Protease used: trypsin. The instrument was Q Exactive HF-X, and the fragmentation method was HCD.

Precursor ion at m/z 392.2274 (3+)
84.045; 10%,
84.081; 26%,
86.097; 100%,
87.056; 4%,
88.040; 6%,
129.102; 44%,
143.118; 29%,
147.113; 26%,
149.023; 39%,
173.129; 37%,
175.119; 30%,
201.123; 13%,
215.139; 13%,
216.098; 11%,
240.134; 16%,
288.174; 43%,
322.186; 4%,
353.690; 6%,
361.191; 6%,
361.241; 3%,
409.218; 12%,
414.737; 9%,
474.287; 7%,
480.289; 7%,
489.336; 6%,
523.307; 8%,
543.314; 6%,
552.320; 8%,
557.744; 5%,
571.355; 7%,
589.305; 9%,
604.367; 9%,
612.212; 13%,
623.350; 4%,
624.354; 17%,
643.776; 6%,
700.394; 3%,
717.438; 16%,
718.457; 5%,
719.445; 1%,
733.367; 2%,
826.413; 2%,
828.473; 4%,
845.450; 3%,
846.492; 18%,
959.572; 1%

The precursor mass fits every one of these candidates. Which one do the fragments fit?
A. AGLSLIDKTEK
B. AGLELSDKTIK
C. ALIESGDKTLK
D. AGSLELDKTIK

Option: D; peptide: AGSLELDKTIK.

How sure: 99%
Labelled peaks:
ion	m/z
Imm-E-H2O	84.045
Imm-K-NH3	84.081
Imm-L/I	86.097
Imm-D	88.040
y1-H2O	129.102
y1	147.113
b3	216.098
y3	361.241
y7-H2O²⁺	414.737
y8²⁺	480.289
y4	489.336
y10-H2O²⁺	543.314
y10²⁺	552.320
y5	604.367
y6	717.438
y7-H2O	828.473
y7	846.492
y8	959.572